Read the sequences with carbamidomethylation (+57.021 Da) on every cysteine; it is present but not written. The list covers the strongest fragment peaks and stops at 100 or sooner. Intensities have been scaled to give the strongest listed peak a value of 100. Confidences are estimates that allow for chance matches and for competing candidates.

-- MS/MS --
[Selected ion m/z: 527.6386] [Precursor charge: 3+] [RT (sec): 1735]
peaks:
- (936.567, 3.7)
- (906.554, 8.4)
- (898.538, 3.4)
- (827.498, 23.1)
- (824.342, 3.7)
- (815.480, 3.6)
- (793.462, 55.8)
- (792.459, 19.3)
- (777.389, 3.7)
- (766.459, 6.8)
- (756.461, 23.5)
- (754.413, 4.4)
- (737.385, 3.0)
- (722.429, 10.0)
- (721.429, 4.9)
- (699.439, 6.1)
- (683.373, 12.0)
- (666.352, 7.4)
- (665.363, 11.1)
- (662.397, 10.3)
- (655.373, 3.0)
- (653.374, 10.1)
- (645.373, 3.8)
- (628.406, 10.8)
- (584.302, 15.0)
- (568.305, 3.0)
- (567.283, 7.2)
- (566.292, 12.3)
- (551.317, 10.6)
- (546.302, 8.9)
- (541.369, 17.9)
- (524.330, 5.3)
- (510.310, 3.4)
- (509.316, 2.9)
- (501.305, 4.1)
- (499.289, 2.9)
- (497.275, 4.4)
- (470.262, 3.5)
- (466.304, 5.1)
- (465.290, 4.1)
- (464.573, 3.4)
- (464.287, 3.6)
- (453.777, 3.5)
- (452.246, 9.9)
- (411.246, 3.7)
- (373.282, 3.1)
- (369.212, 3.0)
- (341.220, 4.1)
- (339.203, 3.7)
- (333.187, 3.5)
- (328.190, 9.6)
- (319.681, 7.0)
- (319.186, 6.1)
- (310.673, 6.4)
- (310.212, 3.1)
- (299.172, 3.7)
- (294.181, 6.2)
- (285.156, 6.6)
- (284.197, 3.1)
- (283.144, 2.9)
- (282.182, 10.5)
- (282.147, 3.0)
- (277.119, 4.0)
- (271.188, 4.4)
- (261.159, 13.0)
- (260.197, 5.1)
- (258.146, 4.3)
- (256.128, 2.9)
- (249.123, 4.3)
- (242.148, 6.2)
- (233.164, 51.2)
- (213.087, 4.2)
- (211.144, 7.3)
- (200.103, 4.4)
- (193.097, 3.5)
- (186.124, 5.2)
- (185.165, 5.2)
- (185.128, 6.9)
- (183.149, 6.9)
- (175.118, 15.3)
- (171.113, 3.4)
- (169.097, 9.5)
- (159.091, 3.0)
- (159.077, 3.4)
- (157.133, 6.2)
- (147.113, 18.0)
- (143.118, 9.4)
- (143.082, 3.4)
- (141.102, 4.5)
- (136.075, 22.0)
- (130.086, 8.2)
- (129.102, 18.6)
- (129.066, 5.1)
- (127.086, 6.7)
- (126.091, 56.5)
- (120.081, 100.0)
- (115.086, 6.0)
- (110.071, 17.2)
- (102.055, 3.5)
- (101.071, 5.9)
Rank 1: EGLK(+42.01)NVAAGASPALLK (very strong, 99%)
PTMs: acetylation on K4
Molecular formula: C70H121N19O22
Explained intensity: 38%
Bonds covered: 11 of 15
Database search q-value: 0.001
Protein: Chaperonin GroEL 1 (groEL1, P40171)
Position in protein: 101-116
Species: Streptomyces coelicolor
Observed mass: 1579.894 Da
Order taken from the database: E1-K4, P12-A13
Identified fragments:
126.091	immonium K(ac)-NH3
756.461	y8
827.498	y9
129.102	y1-H2O
147.113	y1
541.369	y5
584.302	b5
566.292	b5-H2O
683.373	b6
665.363	b6-H2O
628.406	y6
282.182	internal-PAL
452.246	b4-H2O
143.118	immonium K(ac)
130.086	y1-NH3
666.352	b6-NH3
567.283	b5-NH3
285.156	internal-NVA
242.148	internal-VAA
699.439	y7
260.197	y2
271.188	y5 2+
754.413	b7
200.103	internal-AAG
341.220	y7-H2O 2+
299.172	internal-VAAG
333.187	b6-H2O 2+
470.262	b4
102.055	a1
898.538	y10
159.077	a2
373.282	y3
369.212	internal-SPAL
655.373	a6
737.385	b7-NH3
282.147	b3-H2O
256.128	internal-ASP

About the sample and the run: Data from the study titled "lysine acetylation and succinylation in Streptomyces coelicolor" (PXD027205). Material from Streptomyces coelicolor was analysed. Recorded for this sample: strain: M145; material: mycelium cells; medium: TSB with 50 mM glucose; time: log phase, 2 days. Digested with trypsin. The measurements used Q Exactive HF-X as the mass spectrometer and HCD for fragmentation.